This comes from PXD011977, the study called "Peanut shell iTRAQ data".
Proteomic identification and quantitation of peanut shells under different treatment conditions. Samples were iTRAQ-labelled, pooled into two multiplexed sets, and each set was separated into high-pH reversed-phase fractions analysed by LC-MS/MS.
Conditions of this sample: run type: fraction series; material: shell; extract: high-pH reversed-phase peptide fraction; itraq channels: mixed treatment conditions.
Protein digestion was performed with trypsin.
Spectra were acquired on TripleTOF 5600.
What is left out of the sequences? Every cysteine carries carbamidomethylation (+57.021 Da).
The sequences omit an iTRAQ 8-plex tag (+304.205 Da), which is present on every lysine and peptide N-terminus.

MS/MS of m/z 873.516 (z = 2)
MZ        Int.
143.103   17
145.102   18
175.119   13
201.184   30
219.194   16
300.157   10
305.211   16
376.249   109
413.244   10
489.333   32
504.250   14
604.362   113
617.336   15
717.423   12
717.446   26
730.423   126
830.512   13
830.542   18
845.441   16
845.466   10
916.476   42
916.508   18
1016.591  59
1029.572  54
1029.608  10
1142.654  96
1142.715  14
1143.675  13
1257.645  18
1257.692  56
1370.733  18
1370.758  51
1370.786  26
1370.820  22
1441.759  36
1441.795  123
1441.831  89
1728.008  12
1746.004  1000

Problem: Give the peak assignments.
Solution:
175.119 → y1
504.250 → y4
617.336 → y5
730.423 → y6
845.441 → y7
916.476 → y8
1029.572 → y9
1142.654 → y10
1257.692 → y11
1370.758 → y12
376.249 → b1
489.333 → b2
604.362 → b3
717.446 → b4
830.542 → b5
1016.591 → b7
1370.820 → b10
1746.004 → prec
300.157 → internal LAD
305.211 → cleaved tag

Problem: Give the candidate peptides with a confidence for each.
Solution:
- ALDILADILQNSR	0.99

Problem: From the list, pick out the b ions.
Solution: b1, b2, b3, b4, b5, b7 and b10.

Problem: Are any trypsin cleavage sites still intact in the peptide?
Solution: The peptide contains none.

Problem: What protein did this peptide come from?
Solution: mitochondrial processing peptidase (Ahy_A07g036377, A0A445CG04), residues 192 to 204 (not unique: other genes encoding it, 1).